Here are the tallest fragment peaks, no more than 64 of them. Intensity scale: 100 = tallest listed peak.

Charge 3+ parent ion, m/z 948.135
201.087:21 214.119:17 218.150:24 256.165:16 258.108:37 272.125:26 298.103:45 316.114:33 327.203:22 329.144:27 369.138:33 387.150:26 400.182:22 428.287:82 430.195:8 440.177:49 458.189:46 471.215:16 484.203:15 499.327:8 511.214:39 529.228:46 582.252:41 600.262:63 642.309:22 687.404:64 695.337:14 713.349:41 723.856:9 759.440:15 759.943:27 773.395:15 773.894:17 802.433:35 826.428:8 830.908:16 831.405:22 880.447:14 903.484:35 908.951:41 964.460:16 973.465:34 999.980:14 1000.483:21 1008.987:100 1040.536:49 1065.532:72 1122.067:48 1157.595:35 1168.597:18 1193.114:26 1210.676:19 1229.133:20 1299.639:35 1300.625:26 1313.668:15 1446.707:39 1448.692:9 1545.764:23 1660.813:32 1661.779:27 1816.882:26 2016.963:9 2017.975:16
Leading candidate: EADAAAALIAEGVDVFMQHTDSTAPLAK - secure, 99%
Formula: C123H196N32O43S; Matched intensity: 88%; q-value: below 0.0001; Organism: Paracoccus denitrificans
Labelled peaks: b2 201.087, internal-AAA 214.119, y2 218.150, internal-AAL 256.165, internal-ADA 258.108, internal-GVD 272.125, b3-18 298.103, b3 316.114, internal-AAAL 327.203, internal-ADAA 329.144, b4-18 369.138, b4 387.150, y4 428.287, a5 430.195, b5-18 440.177, b5 458.189, y5 499.327, b6-18 511.214, b6 529.228, b7-18 582.252, b7 600.262, y7 687.404, b8-18 695.337, b8 713.349, y13^2+ 723.856, y14^2+ 773.395, y14^2+ 13C 773.894, y8 802.433, b9 826.428, y15^2+ 830.908, y15^2+ 13C 831.405, y16^2+ 880.447, y9 903.484, y17^2+ 908.951, y18-18^2+ 964.460, y18^2+ 973.465, y19-18^2+ 999.980, y19-17^2+ 1000.483, y19^2+ 1008.987, y10 1040.536, y20^2+ 1065.532, y21^2+ 1122.067, y22^2+ 1157.595, y11 1168.597, y23^2+ 1193.114, y12 1299.639, y13 1446.707, y14 1545.764, y15 1660.813, y17 1816.882, y19 2016.963, y19 13C 2017.975

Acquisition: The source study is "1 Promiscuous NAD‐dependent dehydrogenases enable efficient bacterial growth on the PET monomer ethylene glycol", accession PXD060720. The sample analysed here came from Paracoccus denitrificans SD1. The sample: material: cells. Protein digestion was performed with trypsin. Peptides were fragmented with HCD and the spectra were recorded on Orbitrap Exploris 480.